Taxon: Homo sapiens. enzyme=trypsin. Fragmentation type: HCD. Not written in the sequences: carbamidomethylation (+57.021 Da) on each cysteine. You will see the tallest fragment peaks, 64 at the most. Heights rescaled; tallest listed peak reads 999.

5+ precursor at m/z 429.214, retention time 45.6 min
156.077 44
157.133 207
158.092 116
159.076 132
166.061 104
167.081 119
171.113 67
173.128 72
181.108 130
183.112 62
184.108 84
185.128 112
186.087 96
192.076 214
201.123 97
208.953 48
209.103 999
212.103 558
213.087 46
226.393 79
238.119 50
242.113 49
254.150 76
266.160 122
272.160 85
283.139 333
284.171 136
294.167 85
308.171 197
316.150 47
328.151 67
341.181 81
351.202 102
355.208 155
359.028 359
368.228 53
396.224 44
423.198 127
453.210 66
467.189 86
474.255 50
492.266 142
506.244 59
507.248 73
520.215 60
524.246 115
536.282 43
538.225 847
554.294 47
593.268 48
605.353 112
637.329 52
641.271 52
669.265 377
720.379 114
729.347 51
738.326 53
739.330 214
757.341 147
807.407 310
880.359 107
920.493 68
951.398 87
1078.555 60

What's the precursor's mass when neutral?
It comes to 2141.034 Da, via (m/z − 1.00728) × 5.

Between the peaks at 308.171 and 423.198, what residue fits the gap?
With a residue mass of 115.027, aspartate (D) matches the gap of 115.027.

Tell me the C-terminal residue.
K (lysine).

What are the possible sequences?
AHVDDMPNALSALSDLHAHK
How sure: near certain, 99%
Also possible: none

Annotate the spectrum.
m/z 209.103: b(2)
m/z 538.225: b(5)
m/z 212.103: b(4)++
m/z 669.265: b(6)
m/z 283.139: internal PNA
m/z 807.407: y(7)
m/z 157.133: internal AL-CO
m/z 308.171: b(3)
m/z 355.208: y(3)
m/z 492.266: y(4)
m/z 284.171: y(2)
m/z 159.076: internal SA
m/z 181.108: a(2)
m/z 423.198: b(4)
m/z 266.160: y(2)-H2O
m/z 158.092: internal NA-CO
m/z 720.379: y(6)
m/z 185.128: internal AL
m/z 605.353: y(5)
m/z 880.359: b(8)
m/z 201.123: internal LS
m/z 186.087: internal NA
m/z 951.398: b(9)
m/z 467.189: internal HVDD
m/z 272.160: internal ALS
m/z 254.150: internal ALS-H2O
m/z 173.128: internal LS-CO
m/z 920.493: y(8)
m/z 453.210: internal SDLH
m/z 183.112: internal LS-H2O
m/z 520.215: b(5)-H2O
m/z 1078.555: y(10)
m/z 641.271: a(6)
m/z 474.255: y(4)-H2O
m/z 554.294: internal PNALSA
m/z 316.150: internal LSD
m/z 396.224: internal PNAL

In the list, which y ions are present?
y2, y3, y4, y5, y6, y7, y8 and y10.

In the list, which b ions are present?
b2, b3, b4, b5, b6, b8 and b9.